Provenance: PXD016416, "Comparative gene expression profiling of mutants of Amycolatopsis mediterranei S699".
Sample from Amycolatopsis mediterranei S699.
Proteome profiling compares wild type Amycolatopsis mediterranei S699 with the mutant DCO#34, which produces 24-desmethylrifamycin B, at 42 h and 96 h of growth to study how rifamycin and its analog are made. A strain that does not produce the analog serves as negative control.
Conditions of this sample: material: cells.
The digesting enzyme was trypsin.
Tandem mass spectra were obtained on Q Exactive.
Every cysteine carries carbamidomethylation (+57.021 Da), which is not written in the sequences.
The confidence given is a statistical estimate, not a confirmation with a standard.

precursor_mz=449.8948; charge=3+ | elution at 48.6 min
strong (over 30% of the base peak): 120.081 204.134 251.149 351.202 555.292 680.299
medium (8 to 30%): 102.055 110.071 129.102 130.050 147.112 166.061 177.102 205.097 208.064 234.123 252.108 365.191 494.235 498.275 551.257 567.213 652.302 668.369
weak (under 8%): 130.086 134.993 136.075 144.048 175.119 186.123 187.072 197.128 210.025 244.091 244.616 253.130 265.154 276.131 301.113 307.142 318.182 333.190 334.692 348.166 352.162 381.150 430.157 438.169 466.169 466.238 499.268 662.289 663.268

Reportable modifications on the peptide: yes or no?
None to report.

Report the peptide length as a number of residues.
The peptide has 12 residues.

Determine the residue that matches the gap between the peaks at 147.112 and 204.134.
The gap is 57.022, which matches glycine (G), residue mass 57.021.

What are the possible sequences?
IHNEGEIGFFGK
Certainty: 99%

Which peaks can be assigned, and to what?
{"102.055": "Imm-E", "110.071": "Imm-H", "120.081": "Imm-F", "129.102": "y1-H2O", "130.086": "y1-NH3", "147.112": "y1", "177.102": "int(GF-CO)", "186.123": "y2-H2O", "187.072": "int(EG)", "204.134": "y2", "205.097": "int(GF)", "244.091": "int(NE)", "251.149": "b2", "252.108": "int(HN)", "276.131": "b5²⁺", "301.113": "int(NEG)", "318.182": "int(IGF)", "333.190": "y3-H2O", "334.692": "y6²⁺", "348.166": "b3-NH3", "351.202": "y3", "352.162": "int(GFF)", "365.191": "b3", "381.150": "int(HNE)", "430.157": "int(NEGE)", "438.169": "int(HNEG)", "466.238": "a4", "494.235": "b4", "498.275": "y4", "551.257": "b5", "555.292": "y5", "652.302": "a6", "662.289": "b6-H2O", "663.268": "b6-NH3", "668.369": "y6", "680.299": "b6"}

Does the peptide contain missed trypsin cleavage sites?
None.

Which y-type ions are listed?
y1, y2, y3, y4, y5 and y6.

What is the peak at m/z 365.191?
Peak m/z 365.191 -> b3: the first 3 residues (IHN), charge 1+.